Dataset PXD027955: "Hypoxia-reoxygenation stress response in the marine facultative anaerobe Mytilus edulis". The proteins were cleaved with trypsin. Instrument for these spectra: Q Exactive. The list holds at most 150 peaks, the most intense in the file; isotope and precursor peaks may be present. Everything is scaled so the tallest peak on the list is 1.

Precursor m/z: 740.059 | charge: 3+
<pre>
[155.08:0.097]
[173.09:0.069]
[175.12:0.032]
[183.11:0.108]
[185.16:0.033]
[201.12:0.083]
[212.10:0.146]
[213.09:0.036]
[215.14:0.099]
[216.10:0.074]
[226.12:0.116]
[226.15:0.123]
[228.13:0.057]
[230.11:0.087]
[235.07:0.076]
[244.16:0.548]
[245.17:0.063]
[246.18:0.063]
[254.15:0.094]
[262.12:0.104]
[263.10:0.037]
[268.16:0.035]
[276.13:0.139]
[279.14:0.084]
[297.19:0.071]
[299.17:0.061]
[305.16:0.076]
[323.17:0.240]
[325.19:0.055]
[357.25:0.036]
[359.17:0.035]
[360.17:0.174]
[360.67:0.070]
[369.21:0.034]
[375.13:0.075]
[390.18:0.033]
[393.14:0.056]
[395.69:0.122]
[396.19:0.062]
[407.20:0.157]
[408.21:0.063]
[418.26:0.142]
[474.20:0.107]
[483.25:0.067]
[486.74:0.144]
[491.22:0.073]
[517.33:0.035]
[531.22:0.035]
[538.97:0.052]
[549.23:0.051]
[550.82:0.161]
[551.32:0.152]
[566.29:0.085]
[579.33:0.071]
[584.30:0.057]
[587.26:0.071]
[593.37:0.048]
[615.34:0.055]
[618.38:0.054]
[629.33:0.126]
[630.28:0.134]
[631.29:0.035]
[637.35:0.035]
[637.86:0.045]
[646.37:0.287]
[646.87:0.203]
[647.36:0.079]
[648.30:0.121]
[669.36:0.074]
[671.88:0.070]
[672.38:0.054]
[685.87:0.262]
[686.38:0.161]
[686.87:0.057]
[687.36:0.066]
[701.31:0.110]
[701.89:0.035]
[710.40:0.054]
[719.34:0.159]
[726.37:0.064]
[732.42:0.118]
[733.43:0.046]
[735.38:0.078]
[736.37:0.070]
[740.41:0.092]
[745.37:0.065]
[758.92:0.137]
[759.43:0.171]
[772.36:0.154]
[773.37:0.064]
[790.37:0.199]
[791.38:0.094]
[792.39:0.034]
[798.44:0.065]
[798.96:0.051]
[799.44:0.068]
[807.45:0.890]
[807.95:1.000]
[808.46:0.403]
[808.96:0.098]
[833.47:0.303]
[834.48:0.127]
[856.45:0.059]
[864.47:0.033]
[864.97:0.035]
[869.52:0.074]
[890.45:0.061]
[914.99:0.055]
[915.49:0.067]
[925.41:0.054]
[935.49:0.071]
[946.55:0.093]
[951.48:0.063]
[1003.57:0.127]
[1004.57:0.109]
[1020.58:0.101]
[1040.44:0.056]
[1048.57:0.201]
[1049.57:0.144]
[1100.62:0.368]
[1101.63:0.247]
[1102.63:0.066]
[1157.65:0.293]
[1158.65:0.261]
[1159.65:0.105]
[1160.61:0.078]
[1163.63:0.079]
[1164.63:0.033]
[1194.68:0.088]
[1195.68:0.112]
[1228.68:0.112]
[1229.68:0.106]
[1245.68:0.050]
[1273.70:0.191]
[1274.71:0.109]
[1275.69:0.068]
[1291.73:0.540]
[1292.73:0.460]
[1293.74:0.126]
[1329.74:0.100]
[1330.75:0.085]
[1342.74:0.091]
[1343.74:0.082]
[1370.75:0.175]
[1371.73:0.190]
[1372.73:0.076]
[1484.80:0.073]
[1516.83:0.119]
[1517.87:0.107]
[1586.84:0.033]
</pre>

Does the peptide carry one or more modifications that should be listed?
Yes, as follows: oxidation on M1.

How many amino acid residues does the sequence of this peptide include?
Residues: 24.

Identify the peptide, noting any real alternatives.
* M[+15.9949]SGTVGVAAVTAGPGLTNTVTAVK	90%

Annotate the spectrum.
1100.62 [y11], 833.47 [y8], 1157.65 [y12], 1158.65 [y12 isotope], 1101.63 [y11 isotope], 790.37 [b9], 550.82 [y11++], 719.34 [b8], 772.36 [b9-H2O], 551.32 [y11++ isotope], 212.10 [internal GPG], 418.26 [y4], 630.28 [b7-H2O], 1003.57 [y10], 648.30 [b7], 732.42 [y7], 226.12 [internal AGP], 1228.68 [y13], 1004.57 [y10 isotope], 474.20 [b5-H2O], 1229.68 [y13 isotope], 1159.65 [y12 2nd isotope], 1329.74 [y14], 791.38 [b9 isotope], 946.55 [y9], 230.11 [internal TAG], 1330.75 [y14 isotope], 201.12 [y4-NH3++], 235.07 [b2], 375.13 [b4-H2O], 579.33 [y12++], 483.25 [internal PGLTN], 1102.63 [y11 2nd isotope], 773.37 [b9-H2O isotope], 246.18 [y2], 299.17 [internal GVAA], 584.30 [b7-CH4SO], 228.13 [internal GVA], 393.14 [b4], 325.19 [internal GPGL], 618.38 [y6], 549.23 [b6], 517.33 [y5], 268.16 [internal PGL], 631.29 [b7-H2O isotope], 531.22 [b6-H2O], 369.21 [internal PGLT]
Probable second peptide in the scan: GGFQTNPPQPPLDRDQLLPK (3+), giving 244.16 [y2], 262.12 [b3], 357.25 [y3], 390.18 [b4], 491.22 [b5], 869.52 [y7], 1194.68 [y10], 1291.73 [y11], 1516.83 [y13]